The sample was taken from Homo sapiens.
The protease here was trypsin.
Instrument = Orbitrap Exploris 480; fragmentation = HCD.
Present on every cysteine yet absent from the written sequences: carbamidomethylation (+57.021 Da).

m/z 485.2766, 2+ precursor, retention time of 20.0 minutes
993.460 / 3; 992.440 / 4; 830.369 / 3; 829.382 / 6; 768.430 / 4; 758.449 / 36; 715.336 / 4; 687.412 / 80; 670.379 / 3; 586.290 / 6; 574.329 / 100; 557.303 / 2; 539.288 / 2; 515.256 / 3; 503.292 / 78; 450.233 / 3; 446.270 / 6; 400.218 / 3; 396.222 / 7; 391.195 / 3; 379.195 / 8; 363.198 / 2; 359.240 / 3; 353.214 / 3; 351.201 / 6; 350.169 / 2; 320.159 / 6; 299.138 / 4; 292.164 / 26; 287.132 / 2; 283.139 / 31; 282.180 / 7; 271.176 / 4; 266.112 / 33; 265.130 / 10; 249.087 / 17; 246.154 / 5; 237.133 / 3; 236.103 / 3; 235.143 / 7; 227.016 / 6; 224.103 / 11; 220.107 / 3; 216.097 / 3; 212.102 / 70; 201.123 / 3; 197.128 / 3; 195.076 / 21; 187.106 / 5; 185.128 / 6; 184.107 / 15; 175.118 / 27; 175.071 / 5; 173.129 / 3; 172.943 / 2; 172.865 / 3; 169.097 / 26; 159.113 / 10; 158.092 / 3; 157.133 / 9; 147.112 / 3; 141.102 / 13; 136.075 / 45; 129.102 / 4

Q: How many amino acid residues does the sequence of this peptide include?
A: Number of residues: 10.

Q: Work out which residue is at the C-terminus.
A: R, that is, arginine.

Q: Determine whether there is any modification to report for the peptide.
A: None to report.

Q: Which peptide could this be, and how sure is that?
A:
1) NPALAGSAIR | firm, 99%

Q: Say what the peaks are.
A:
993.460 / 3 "?"; 992.440 / 4 "?"; 830.369 / 3 "?"; 829.382 / 6 "?"; 768.430 / 4 "?"; 758.449 / 36 "y8"; 715.336 / 4 "?"; 687.412 / 80 "y7"; 670.379 / 3 "?"; 586.290 / 6 "?"; 574.329 / 100 "y6"; 557.303 / 2 "y6-NH3"; 539.288 / 2 "?"; 515.256 / 3 "?"; 503.292 / 78 "y5"; 450.233 / 3 "b5-NH3"; 446.270 / 6 "y4"; 400.218 / 3 "?"; 396.222 / 7 "b4"; 391.195 / 3 "?"; 379.195 / 8 "b4-NH3"; 363.198 / 2 "?"; 359.240 / 3 "y3"; 353.214 / 3 "internal PALA"; 351.201 / 6 "?"; 350.169 / 2 "?"; 320.159 / 6 "?"; 299.138 / 4 "?"; 292.164 / 26 "?"; 287.132 / 2 "internal AGSA"; 283.139 / 31 "b3"; 282.180 / 7 "internal PAL"; 271.176 / 4 "y2-NH3"; 266.112 / 33 "b3-NH3"; 265.130 / 10 "b3-H2O"; 249.087 / 17 "?"; 246.154 / 5 "?"; 237.133 / 3 "?"; 236.103 / 3 "?"; 235.143 / 7 "?"; 227.016 / 6 "?"; 224.103 / 11 "?"; 220.107 / 3 "?"; 216.097 / 3 "internal AGS"; 212.102 / 70 "b2"; 201.123 / 3 "?"; 197.128 / 3 "?"; 195.076 / 21 "b2-NH3"; 187.106 / 5 "?"; 185.128 / 6 "internal AL"; 184.107 / 15 "a2"; 175.118 / 27 "y1"; 175.071 / 5 "?"; 173.129 / 3 "?"; 172.943 / 2 "?"; 172.865 / 3 "?"; 169.097 / 26 "internal PA"; 159.113 / 10 "?"; 158.092 / 3 "y1-NH3"; 157.133 / 9 "internal AL-CO"; 147.112 / 3 "?"; 141.102 / 13 "internal PA-CO"; 136.075 / 45 "?"; 129.102 / 4 "?"

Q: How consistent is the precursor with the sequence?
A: Calculated m/z: 485.2774; error: -1.7 ppm.

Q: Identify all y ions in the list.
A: y1, y3, y4, y5, y6, y7 and y8.